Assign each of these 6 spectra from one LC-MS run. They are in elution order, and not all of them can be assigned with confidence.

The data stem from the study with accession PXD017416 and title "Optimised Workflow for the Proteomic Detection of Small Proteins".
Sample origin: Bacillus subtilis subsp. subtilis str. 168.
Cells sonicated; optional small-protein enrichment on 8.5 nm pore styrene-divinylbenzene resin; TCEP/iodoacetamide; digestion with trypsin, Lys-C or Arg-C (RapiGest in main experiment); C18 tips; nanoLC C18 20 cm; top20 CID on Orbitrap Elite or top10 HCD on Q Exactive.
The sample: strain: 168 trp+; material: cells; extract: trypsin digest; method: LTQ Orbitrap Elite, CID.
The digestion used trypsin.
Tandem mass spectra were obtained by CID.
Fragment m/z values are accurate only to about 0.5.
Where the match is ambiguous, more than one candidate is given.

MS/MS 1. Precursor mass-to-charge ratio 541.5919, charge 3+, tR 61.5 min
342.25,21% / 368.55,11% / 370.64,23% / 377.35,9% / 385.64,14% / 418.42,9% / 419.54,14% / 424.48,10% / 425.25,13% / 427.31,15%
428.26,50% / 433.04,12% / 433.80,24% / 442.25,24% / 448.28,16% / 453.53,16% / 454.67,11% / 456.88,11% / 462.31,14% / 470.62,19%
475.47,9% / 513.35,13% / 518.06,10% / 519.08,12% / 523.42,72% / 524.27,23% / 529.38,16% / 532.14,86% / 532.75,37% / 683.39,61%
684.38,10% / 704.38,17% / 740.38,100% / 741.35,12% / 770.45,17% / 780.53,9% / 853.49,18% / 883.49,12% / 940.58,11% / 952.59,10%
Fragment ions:
mz,ion
683.39,y5+
342.25,y5++
740.38,y6+
370.64,y6++
853.49,y7+
427.31,y7++
770.45,b6+
385.64,b6++
883.49,b7+
442.25,b7++
940.58,b8+
684.38,y5+ 13C
741.35,y6+ 13C
Proposed peptide: (cam)-AFHNDQLGPFYEK
Certainty: less likely
Close rivals: AFH(cam)NDQLGPFYEK - less likely
The site of the modification is ambiguous.

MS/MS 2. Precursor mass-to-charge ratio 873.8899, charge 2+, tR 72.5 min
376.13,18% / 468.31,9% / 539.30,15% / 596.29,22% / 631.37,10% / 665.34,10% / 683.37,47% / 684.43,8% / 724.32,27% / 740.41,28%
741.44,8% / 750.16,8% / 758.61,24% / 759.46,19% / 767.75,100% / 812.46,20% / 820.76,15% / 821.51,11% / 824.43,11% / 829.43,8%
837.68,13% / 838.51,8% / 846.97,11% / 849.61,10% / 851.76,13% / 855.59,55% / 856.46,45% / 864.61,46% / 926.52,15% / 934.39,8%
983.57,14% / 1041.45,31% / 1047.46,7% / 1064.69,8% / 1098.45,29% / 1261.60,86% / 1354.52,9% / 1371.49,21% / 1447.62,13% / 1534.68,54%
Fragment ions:
mz,ion
376.13,y3+
539.30,y4+
596.29,y5+
683.37,y6+
812.46,y7+
926.52,y8+
1098.45,y9+
1261.60,y10+
1447.62,y11+
724.32,y11++
1534.68,y12+
767.75,y12++
824.43,y13++
1371.49,b11+
665.34,y6-H2O+
468.31,b4-H2O+
631.37,b5-H2O+
1047.46,b8-NH3+
1354.52,b11-NH3+
864.61,prec-H2O++
684.43,y6+ 13C
Proposed peptide: VISWYD(cam)NESGYSNR
Certainty: more likely than not
Close rivals: VISWYDNE(cam)SGYSNR - less likely
The site of the modification is ambiguous.

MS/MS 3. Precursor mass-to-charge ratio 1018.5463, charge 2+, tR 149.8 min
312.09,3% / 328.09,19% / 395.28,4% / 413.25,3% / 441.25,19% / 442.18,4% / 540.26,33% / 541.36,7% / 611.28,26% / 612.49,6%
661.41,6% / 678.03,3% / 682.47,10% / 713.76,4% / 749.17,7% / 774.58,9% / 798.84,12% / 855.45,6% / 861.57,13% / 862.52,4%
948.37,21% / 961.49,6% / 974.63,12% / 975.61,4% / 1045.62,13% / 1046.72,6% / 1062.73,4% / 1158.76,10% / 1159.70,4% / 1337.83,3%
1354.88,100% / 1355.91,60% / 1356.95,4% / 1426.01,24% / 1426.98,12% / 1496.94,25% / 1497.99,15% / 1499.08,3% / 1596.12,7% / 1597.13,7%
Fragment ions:
mz,ion
661.41,y5+
774.58,y6+
861.57,y7+
974.63,y8+
1045.62,y9+
1158.76,y10+
1354.88,y12+
678.03,y12++
1426.01,y13+
713.76,y13++
1496.94,y14+
749.17,y14++
1596.12,y15+
798.84,y15++
948.37,y18++
328.09,b3+
441.25,b4+
540.26,b5+
611.28,b6+
682.47,b7+
1062.73,b11+
1337.83,y12-NH3+
413.25,a4+
442.18,b4+ 13C
541.36,b5+ 13C
862.52,y7+ 13C
975.61,y8+ 13C
1046.72,y9+ 13C
1159.70,y10+ 13C
1355.91,y12+ 13C
1426.98,y13+ 13C
1497.99,y14+ 13C
1597.13,y15+ 13C
Proposed peptide: (+26)-DGEIVAAPVLALSLSFDHR
Certainty: highly likely
Bond coverage: 12 of 18
Source protein: Dihydrolipoyllysine-residue acetyltransferase component of pyruvate dehydrogenase complex (pdhC, P21883)
Position in protein: 396-414

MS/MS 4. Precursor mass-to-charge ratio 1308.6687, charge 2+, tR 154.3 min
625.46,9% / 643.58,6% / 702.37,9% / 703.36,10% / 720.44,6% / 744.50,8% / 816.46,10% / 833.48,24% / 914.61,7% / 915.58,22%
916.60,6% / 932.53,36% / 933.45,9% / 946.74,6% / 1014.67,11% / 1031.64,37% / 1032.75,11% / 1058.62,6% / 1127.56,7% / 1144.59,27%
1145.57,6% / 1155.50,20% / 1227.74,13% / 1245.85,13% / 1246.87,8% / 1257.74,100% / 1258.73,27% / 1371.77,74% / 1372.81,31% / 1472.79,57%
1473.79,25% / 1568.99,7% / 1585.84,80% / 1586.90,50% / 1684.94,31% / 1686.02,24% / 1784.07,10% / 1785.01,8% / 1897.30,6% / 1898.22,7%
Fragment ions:
mz,ion
643.58,y5+
744.50,y6+
946.74,y8+
1257.74,y11+
1371.77,y12+
1472.79,y13+
1585.84,y14+
1684.94,y15+
1784.07,y16+
1155.50,y21++
720.44,b6+
833.48,b7+
932.53,b8+
1031.64,b9+
1144.59,b10+
1245.85,b11+
625.46,y5-H2O+
1568.99,y14-NH3+
702.37,b6-H2O+
703.36,b6-NH3+
816.46,b7-NH3+
914.61,b8-H2O+
1227.74,b11-H2O+
933.45,b8+ 13C
1032.75,b9+ 13C
1145.57,b10+ 13C
1246.87,b11+ 13C
1258.73,y11+ 13C
1372.81,y12+ 13C
1473.79,y13+ 13C
1586.90,y14+ 13C
1686.02,y15+ 13C
1785.01,y16+ 13C
Proposed peptide: (cam)-YSPDSIIVVLTNPVDAMTYAVYK
Certainty: less likely
Close rivals: YSPD(cam)SIIVVLTNPVDAMTYAVYK - less likely
The site of the modification is ambiguous.

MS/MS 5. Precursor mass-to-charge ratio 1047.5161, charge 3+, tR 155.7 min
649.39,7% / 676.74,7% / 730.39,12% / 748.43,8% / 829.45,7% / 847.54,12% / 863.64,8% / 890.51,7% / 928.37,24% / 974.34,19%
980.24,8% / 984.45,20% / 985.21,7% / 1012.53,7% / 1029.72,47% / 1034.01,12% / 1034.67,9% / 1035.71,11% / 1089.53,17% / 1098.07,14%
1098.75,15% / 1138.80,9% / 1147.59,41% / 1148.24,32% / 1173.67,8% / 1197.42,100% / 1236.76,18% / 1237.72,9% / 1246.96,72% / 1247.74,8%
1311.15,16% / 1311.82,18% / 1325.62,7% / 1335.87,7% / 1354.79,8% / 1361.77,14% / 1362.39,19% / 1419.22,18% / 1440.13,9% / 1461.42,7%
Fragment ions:
mz,ion
1236.76,y11+
863.64,y15++
984.45,y17++
1034.01,y18++
1098.07,y19++
1147.59,y20++
1197.42,y21++
1246.96,y22++
1361.77,y24++
1419.22,y25++
980.24,y26+++
649.39,b6+
748.43,b7+
847.54,b8+
1173.67,b11+
1138.80,y20-H2O++
730.39,b7-H2O+
829.45,b8-H2O+
928.37,b9-H2O+ or y16++
1237.72,y11+ 13C
Proposed peptide: SDTDTEVVVQVIEQFVN(deam)GGLETEEAFRK
Certainty: more likely than not

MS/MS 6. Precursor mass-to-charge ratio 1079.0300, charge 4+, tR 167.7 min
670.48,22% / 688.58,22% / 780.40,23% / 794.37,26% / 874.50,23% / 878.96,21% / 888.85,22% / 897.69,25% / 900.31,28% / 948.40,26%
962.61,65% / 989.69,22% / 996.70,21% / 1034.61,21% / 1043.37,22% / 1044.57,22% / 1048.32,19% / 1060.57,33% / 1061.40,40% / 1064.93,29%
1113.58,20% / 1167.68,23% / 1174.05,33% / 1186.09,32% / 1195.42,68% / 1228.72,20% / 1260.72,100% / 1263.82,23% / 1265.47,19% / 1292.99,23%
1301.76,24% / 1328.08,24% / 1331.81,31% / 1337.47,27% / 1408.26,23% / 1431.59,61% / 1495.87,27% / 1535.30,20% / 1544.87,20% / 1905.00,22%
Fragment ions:
mz,ion
989.69,y9+
1431.59,y13+
1905.00,y17+
1060.57,y19++
1195.42,y22++
1260.72,y23++
688.58,b7+
962.61,b18++
1186.09,y22-H2O++
670.48,b7-H2O+
1544.87,b15-H2O+
Proposed peptide: TTDVTGIIHLPEGVEMVMPGDNTEMNVELISTIAIEEGTR at M+1
Certainty: less likely
Close rivals: TTDVTGIIHLPEGVEMVMPGDN(deam)TEMNVELISTIAIEEGTR - less likely; TTDVTGIIHLPEGVEMVMPGDNTEMN(deam)VELISTIAIEEGTR - less likely